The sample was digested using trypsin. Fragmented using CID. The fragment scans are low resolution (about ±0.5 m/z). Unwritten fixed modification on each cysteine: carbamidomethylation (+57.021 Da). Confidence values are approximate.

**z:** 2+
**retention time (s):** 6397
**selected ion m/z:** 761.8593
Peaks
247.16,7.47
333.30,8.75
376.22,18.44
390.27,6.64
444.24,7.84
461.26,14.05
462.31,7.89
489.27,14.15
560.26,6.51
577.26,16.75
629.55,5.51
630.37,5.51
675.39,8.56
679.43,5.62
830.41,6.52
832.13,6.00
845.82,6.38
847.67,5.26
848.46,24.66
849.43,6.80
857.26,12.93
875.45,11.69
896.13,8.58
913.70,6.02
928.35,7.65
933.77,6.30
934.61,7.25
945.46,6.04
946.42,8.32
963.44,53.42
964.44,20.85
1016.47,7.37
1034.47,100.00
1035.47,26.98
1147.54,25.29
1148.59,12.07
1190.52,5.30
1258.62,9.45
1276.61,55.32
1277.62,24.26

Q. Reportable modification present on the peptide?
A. Yes. To report: oxidation on M2.

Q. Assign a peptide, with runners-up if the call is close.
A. VM(ox)EIADTVADEWK (0.99)

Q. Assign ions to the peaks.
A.
- b2+, 247.16
- y2+, 333.30
- b3+, 376.22
- y3-H2O+, 444.24
- a4+, 461.26
- y3+, 462.31
- b4+, 489.27
- y4+, 577.26
- b6+, 675.39
- y7-H2O+, 830.41
- y7+, 848.46
- y7+ isotope, 849.43
- b8+, 875.45
- b9-H2O+, 928.35
- y8-H2O+, 945.46
- b9+ or y8-NH3+, 946.42
- y8+, 963.44
- y8+ isotope, 964.44
- y9-H2O+, 1016.47
- y9+, 1034.47
- y9+ isotope, 1035.47
- y10+, 1147.54
- y10+ isotope, 1148.59
- b11+, 1190.52
- y11-H2O+, 1258.62
- y11+, 1276.61
- y11+ isotope, 1277.62